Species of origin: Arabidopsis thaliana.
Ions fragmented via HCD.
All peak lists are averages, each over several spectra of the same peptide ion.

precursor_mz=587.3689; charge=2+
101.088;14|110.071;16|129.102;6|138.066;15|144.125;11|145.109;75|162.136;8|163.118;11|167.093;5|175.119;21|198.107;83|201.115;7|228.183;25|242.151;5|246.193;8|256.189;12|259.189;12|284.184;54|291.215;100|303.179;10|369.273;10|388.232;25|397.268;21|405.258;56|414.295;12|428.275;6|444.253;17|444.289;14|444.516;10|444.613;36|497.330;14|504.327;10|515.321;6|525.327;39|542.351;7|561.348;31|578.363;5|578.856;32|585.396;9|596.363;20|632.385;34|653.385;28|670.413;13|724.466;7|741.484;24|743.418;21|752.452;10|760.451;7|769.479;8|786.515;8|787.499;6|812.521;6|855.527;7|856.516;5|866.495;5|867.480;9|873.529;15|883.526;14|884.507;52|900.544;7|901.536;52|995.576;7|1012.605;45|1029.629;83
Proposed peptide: (itraq4)-RLQAGVNK(itraq4) - high, 99%
Modified residues: an iTRAQ 4-plex tag on the N-terminus and an iTRAQ 4-plex tag on K8
Calculated monoisotopic mass: 1172.7233 Da
Explained intensity: 46%
Backbone bonds with an ion: 7 of 7
Peak identities: {"145.109": "tag ion", "291.215": "y1", "388.232": "y2-17", "397.268": "b2-17", "405.258": "y2", "414.295": "b2", "504.327": "y3", "525.327": "b3-17", "542.351": "b3", "561.348": "y4", "578.363": "parent-18^2+", "578.856": "parent-17^2+", "596.363": "b4-17", "632.385": "y5", "653.385": "b5-17", "670.413": "b5", "741.484": "a6", "743.418": "y6-17", "752.452": "b6-17", "760.451": "y6", "769.479": "b6", "855.527": "a7", "856.516": "a7 iso1", "866.495": "b7-17", "873.529": "y7", "883.526": "b7"}